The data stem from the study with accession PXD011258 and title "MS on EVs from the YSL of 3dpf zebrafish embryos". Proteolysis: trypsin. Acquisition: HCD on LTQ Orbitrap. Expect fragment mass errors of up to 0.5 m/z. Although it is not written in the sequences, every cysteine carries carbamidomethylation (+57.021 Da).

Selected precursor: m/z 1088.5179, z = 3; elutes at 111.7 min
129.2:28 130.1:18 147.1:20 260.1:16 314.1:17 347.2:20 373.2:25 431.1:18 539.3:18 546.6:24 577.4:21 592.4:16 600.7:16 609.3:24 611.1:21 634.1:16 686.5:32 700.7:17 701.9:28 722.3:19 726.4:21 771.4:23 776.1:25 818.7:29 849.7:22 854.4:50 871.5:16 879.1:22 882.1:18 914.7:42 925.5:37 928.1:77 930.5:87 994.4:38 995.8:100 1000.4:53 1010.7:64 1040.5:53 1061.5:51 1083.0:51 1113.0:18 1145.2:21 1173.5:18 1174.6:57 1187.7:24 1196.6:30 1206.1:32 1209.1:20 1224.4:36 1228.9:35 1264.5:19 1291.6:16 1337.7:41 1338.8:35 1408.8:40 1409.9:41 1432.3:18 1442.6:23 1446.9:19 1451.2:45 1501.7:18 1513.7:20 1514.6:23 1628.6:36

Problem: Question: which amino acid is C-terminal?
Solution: K, that is, lysine.

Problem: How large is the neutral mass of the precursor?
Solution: A neutral mass of 3262.532 Da follows from (m/z − 1.00728) × 3.

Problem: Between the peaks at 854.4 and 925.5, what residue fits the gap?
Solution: The observed gap, 71.1, agrees with the residue mass of alanine (A), 71.0.

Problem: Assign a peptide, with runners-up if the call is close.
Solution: [Gln->pyro-Glu]-QREEQAEADGTEDADKVAYLMGLNSADLIK (99%)

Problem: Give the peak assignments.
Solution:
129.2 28 ?
130.1 18 ?
147.1 20 y1
260.1 16 y2
314.1 17 ?
347.2 20 ?
373.2 25 y3
431.1 18 ?
539.3 18 ?
546.6 24 ?
577.4 21 ?
592.4 16 ?
600.7 16 ?
609.3 24 ?
611.1 21 ?
634.1 16 ?
686.5 32 ?
700.7 17 ?
701.9 28 ?
722.3 19 b13++
726.4 21 ?
771.4 23 ?
776.1 25 ?
818.7 29 y15++
849.7 22 ?
854.4 50 b7
871.5 16 ?
879.1 22 b16++
882.1 18 ?
914.7 42 ?
925.5 37 b8
928.1 77 b17++
930.5 87 y9
994.4 38 ?
995.8 100 ?
1000.4 53 ?
1010.7 64 ?
1040.5 53 b9
1061.5 51 y10
1083.0 51 ?
1113.0 18 y21++
1145.2 21 ?
1173.5 18 ?
1174.6 57 y11
1187.7 24 ?
1196.6 30 ?
1206.1 32 ?
1209.1 20 ?
1224.4 36 ?
1228.9 35 ?
1264.5 19 ?
1291.6 16 ?
1337.7 41 y12
1338.8 35 y12 isotope
1408.8 40 y13
1409.9 41 y13 isotope
1432.3 18 ?
1442.6 23 b13
1446.9 19 ?
1451.2 45 ?
1501.7 18 ?
1513.7 20 b14
1514.6 23 b14 isotope
1628.6 36 b15

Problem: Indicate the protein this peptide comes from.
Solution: Slow myosin heavy chain 2 (smyhc2, B6IDE1), residues 368 to 397 (shared; other genes: 1).

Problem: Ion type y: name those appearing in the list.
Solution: y1, y2, y3, y9, y10, y11, y12, y13, y15 and y21.

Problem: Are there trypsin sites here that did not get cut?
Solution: The enzyme failed to cut after R2 and K16, giving a count of 2.